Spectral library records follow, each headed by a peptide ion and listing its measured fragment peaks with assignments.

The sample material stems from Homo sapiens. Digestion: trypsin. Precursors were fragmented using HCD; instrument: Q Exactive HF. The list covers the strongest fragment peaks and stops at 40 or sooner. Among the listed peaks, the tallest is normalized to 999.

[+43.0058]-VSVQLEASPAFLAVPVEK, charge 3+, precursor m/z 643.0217
120.081  309 <imm F>
129.102  61 <y1-18>
136.076  73
141.102  69 <PA-28 internal>
143.082  199 <b1>
159.093  40
159.112  89 <SV-28 internal>
169.098  147 <PA internal>
169.134  87 <VP-28 internal>
187.107  123 <SV internal>
197.129  132 <VP internal>
212.103  179 <b2-18>
225.123  45 <LE-18 internal>
228.136  67 <VQ internal>
230.114  149 <b2>
233.165  88
238.119  43
242.150  56 <QL internal>
243.135  46 <LE internal>
258.145  104 <y2-18>
276.156  169 <y2>
283.177  104
302.822  49
311.171  286 <b3-18>
315.168  117 <SVQ internal>
316.166  106 <PAF internal>
326.171  165 <PVE internal>
329.183  137 <b3>
369.210  48
371.192  76 <QLE internal>
457.240  89 <b4>
472.277  999 <y4>
557.290  51
570.327  89 <b5>
571.342  201 <y5>
599.358  53 <PAFLAV internal>
755.467  150 <y7>
871.430  104
902.531  156 <y8>
1070.628  127 <y10>
ID confidence: 85%

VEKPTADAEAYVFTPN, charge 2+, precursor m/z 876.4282
120.081  63 <imm F>
129.102  90
133.061  69 <y1>
136.075  92 <imm Y>
171.112  25 <PT-28 internal>
199.107  37 <PT internal>
213.086  125 <y2-17>
221.128  16 <FT-28 internal>
229.118  13 <b2>
230.113  999 <y2>
235.144  16
240.134  31
247.144  14 <VF internal>
249.123  24 <FT internal>
272.123  13 <AEA internal>
331.160  111 <y3>
385.170  63 <PTAD internal>
387.150  18 <ADAE internal>
460.221  27 <y4-18>
506.751  17 <b10^2>
513.268  14
585.248  36 <PTADAE internal>
638.277  15
656.284  48
713.348  17
741.375  17 <b7>
784.385  27
819.345  41
918.409  29
941.449  19 <b9>
947.446  29
1012.490  53 <b10>
1046.503  28
1147.569  15
1157.549  17 <b11-18>
1175.559  64 <b11>
1274.620  41 <b12>
1294.621  15
1421.676  16 <b13>
1522.744  22 <b14>
ID confidence: 99%